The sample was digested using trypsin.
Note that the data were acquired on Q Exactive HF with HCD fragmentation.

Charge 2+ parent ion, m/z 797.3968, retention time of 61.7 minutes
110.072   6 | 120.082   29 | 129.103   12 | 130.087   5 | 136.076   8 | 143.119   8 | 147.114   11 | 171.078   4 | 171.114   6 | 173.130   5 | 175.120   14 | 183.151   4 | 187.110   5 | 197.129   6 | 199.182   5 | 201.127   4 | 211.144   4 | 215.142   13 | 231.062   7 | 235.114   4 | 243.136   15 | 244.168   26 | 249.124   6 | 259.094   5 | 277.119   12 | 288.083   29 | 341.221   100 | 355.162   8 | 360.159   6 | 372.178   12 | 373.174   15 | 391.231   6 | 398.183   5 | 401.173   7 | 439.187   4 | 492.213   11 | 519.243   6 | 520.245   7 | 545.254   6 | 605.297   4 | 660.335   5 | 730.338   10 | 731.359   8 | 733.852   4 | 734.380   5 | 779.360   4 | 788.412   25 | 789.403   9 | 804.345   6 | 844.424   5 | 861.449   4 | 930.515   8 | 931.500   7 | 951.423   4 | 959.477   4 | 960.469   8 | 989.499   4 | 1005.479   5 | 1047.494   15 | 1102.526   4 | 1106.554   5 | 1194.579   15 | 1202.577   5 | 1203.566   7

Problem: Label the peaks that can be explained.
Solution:
m/z 147.114: y1 +K
m/z 244.168: y2 +P
m/z 341.221: y3 +P
m/z 492.213: y4 +C[+47.9847]
m/z 605.297: y5 +L
m/z 243.136: b2 +IE
m/z 372.178: b3 +E
m/z 519.243: b4 +F
m/z 989.499: b8
m/z 129.103: y1-H2O
m/z 130.087: y1-NH3
m/z 215.142: a2
m/z 120.082: immonium F

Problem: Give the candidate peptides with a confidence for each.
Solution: IEEFLEEVLC[+47.9847]PPK
ID confidence: 90%
Alternative assignments: -

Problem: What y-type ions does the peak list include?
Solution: y1, y2, y3, y4 and y5.

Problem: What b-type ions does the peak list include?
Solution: b2, b3, b4 and b8.

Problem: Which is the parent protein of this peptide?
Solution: Chloride intracellular channel protein 4 (CLIC4, Q9Y696), residues 91 to 103.